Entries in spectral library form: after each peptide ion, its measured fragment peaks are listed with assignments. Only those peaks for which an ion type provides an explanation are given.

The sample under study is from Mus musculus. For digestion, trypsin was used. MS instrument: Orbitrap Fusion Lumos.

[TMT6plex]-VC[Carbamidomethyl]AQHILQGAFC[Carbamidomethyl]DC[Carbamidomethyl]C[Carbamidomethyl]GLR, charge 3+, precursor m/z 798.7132
(120.081, 12) (imm(F))|(133.043, 4) (imm(C(cam)))|(158.092, 5) (y1-NH3+)|(175.119, 15) (y1+)|(186.088, 2) (internal-QG)|(230.171, 39) (whole tag)|(242.150, 2) (internal-LQ)|(257.124, 2) (internal-QGA)|(276.065, 5) (internal-C[Carbamidomethyl]D)|(288.203, 2) (y2+)
(301.244, 7) (a1+)|(308.107, 2) (internal-FC[Carbamidomethyl])|(329.239, 13) (b1+)|(345.225, 4) (y3+)|(378.091, 5) (internal-C[Carbamidomethyl]C[Carbamidomethyl]G)|(404.212, 2) (b5-H2O++)|(404.703, 3) (b5-NH3++)|(413.216, 32) (b5++)|(461.275, 3) (a2+)|(469.758, 7) (b6++)
(489.270, 17) (b2+)|(505.257, 3) (y4+)|(526.300, 3) (b7++)|(532.312, 9) (a3+)|(560.307, 27) (b3+)|(648.259, 4) (y5-NH3+)|(660.371, 22) (a4+)|(665.287, 23) (y5+)|(688.366, 100) (b4+)|(780.314, 3) (y6+)
(825.425, 14) (b5+)|(940.343, 3) (y7+)|(1087.412, 7) (y8+)|(1158.446, 5) (y9+)|(1215.471, 12) (y10+)|(1326.511, 6) (y11-NH3+)|(1343.529, 5) (y11+)|(1456.615, 7) (y12+)
Probability: 0.99

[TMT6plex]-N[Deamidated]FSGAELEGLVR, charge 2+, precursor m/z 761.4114
(120.081, 23) (imm(F))|(158.093, 9) (y1-NH3+)|(175.119, 42) (y1+)|(230.171, 100) (whole tag)|(257.161, 9) (y2-NH3+)|(345.198, 22) (b1+)|(444.294, 15) (y4+)|(636.321, 10) (b4+)|(679.360, 6) (a5+)|(686.421, 8) (y6+)
(707.357, 11) (b5+)|(836.400, 33) (b6+)|(949.484, 8) (b7+)|(1030.553, 6) (y10+)|(1078.528, 10) (b8+)|(1135.547, 14) (b9+)|(1177.623, 20) (y11+)
Probability: 0.99

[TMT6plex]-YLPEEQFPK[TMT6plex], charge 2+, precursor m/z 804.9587
(120.081, 4) (imm(F))|(136.076, 2) (imm(Y))|(199.108, 5) (internal-PE-CO)|(227.103, 11) (internal-PE)|(230.171, 100) (whole tag)|(240.098, 2) (internal-EQ-H2O)|(258.109, 2) (internal-EQ)|(340.187, 2) (internal-LPE)|(356.146, 13) (internal-PEE)|(365.239, 37) (a1+)
(369.141, 2) (internal-EEQ-H2O)|(376.277, 19) (y1+)|(387.152, 2) (internal-EEQ)|(393.234, 97) (b1+)|(473.329, 89) (y2+)|(478.323, 19) (a2+)|(484.205, 11) (internal-PEEQ)|(506.318, 47) (b2+)|(602.387, 2) (y3-H2O+)|(620.398, 16) (y3+)
(631.273, 5) (internal-PEEQF)|(704.420, 3) (a4+)|(731.430, 4) (y4-NH3+)|(732.415, 9) (b4+)|(748.456, 5) (y4+)|(833.462, 4) (a5+)|(859.489, 2) (y5-H2O+)|(861.457, 11) (b5+)|(877.498, 6) (y5+)|(961.520, 4) (a6+)
(989.515, 13) (b6+)|(1006.542, 3) (y6+)|(1086.571, 2) (y7-NH3+)|(1103.594, 16) (y7+)|(1108.589, 4) (a7+)|(1136.583, 5) (b7+)|(1216.678, 3) (y8+)
Probability: 0.99

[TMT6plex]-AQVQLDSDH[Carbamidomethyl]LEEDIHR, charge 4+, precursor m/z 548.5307
(158.093, 3) (y1-NH3+)|(175.119, 27) (y1+)|(230.170, 8) (whole tag)|(273.213, 6) (a1+)|(295.152, 5) (y2-NH3+)|(301.208, 31) (b1+)|(308.172, 4) (internal-H[Carbamidomethyl]L)|(310.115, 3) (internal-DH[Carbamidomethyl])|(312.178, 9) (y2+)|(397.147, 5) (internal-SDH[Carbamidomethyl])
(401.271, 15) (a2+)|(408.236, 3) (y3-NH3+)|(425.262, 25) (y3+)|(429.266, 100) (b2+)|(500.340, 12) (a3+)|(511.308, 4) (b3-NH3+)|(512.174, 6) (internal-DSDH[Carbamidomethyl])|(528.335, 27) (b3+)|(540.290, 6) (y4+)|(553.273, 11) (y8++)
(654.303, 5) (y10++)|(656.394, 12) (b4+)|(669.333, 8) (y5+)|(711.816, 11) (y11++)|(768.358, 8) (y12++)|(780.363, 3) (y6-H2O+)|(798.375, 25) (y6+)|(823.875, 6) (y13-NH3++)|(911.457, 27) (y7+)|(1105.536, 4) (y8+)
Probability: 0.90